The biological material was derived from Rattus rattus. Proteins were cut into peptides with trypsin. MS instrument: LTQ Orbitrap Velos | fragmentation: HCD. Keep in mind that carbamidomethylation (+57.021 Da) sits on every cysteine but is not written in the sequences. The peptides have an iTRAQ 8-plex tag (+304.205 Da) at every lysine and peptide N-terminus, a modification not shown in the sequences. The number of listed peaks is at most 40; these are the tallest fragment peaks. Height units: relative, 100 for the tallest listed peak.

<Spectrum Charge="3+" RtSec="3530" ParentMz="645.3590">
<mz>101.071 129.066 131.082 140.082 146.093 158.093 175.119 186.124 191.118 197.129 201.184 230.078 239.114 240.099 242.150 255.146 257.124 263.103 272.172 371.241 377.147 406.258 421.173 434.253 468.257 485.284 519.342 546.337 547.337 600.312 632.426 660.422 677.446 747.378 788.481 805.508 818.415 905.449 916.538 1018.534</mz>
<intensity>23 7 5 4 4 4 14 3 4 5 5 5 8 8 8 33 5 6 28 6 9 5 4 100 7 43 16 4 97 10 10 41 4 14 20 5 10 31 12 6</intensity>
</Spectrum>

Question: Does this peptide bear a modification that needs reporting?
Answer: Negative.

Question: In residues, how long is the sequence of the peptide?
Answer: It contains 14 residues.

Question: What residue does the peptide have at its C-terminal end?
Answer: R, that is, arginine.

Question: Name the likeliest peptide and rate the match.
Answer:
#1 ELLQQISAFDNVPR: secure, 99%

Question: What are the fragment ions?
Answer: 101.071 imm(Q) | 158.093 y1-NH3 | 175.119 y1 | 186.124 y3²⁺ | 197.129 internal VP | 230.078 internal DN | 242.150 internal LQ | 255.146 y2-NH3 | 257.124 internal QQ | 263.103 internal FD | 272.172 y2 | 371.241 y3 | 377.147 internal FDN | 406.258 a1 | 421.173 internal SAFD | 434.253 b1 | 468.257 y4-NH3 | 485.284 y4 | 519.342 a2 | 547.337 b2 | 600.312 y5 | 632.426 a3 | 660.422 b3 | 747.378 y6 | 788.481 b4 | 818.415 y7 | 905.449 y8 | 916.538 b5 | 1018.534 y9

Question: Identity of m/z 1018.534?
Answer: The ion y9 accounts for m/z 1018.534: the last 9 residues (ISAFDNVPR), charge 1+.